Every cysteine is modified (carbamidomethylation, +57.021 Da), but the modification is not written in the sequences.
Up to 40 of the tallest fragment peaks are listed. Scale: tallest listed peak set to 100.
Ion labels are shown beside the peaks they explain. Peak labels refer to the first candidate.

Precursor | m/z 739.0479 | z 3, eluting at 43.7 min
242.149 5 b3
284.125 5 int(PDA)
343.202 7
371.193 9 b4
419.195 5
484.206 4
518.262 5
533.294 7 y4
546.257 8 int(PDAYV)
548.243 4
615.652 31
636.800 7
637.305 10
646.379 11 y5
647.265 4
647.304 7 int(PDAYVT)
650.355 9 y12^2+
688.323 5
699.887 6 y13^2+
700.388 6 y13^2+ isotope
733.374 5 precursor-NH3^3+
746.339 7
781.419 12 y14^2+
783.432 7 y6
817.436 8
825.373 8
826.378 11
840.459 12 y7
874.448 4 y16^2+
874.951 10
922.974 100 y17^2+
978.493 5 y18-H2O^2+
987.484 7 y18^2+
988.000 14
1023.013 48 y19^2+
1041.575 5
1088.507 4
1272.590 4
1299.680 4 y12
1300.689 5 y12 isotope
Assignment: AVAEPDAYVTSASIGHLKEEK
Certainty: 0.99
Calculated monoisotopic mass: 2214.1168 Da
Error: +2.3 ppm
Backbone bonds with an ion: 11 of 20
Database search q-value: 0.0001
Protein match: Uncharacterized protein (XAT740_LOCUS32199, A0A815IDG6)
Location: 5010-5030

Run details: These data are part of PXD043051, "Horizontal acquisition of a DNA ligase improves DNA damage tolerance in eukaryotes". The sample was taken from Adineta vaga. Recorded for this sample: material: whole animal soluble protein extract. Cleavage enzyme: trypsin. Analysis was carried out on timsTOF Pro.